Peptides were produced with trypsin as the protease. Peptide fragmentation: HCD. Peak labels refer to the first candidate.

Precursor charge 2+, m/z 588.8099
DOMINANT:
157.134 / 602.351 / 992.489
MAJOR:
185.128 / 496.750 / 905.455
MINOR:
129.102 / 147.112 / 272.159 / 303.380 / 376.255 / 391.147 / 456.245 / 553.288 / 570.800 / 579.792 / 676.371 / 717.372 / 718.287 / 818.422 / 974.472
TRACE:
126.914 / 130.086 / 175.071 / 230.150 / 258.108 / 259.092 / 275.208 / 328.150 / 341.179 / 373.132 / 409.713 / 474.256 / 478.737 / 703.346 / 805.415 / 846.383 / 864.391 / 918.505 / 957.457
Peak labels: 147.112 y1 +K, 275.208 y2 +K, 376.255 y3 +T, 602.351 y5 +PE, 717.372 y6 +D, 818.422 y7 +T, 409.713 y7++, 905.455 y8 +S, 992.489 y9 +S, 496.750 y9++, 553.288 y10++ +I, 185.128 b2 +AI, 272.159 b3 +S, 129.102 y1-H2O, 130.086 y1-NH3, 974.472 y9-H2O, 341.179 b4-H2O, 157.134 a2, 175.071 SS internal, 230.150 TK internal, 328.150 PET internal, 391.147 SSTD internal, 456.245 PETK internal
Best hit: AISSTDPETKK (very strong)
Mods: none | Elemental formula: C49H85N13O20 | Monoisotopic mass: 1175.6034 Da | Precursor mass error: +1.6 ppm | Explained intensity: 89% | Bonds covered: 9 of 10 | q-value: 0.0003 | Observed mass: 1175.605 Da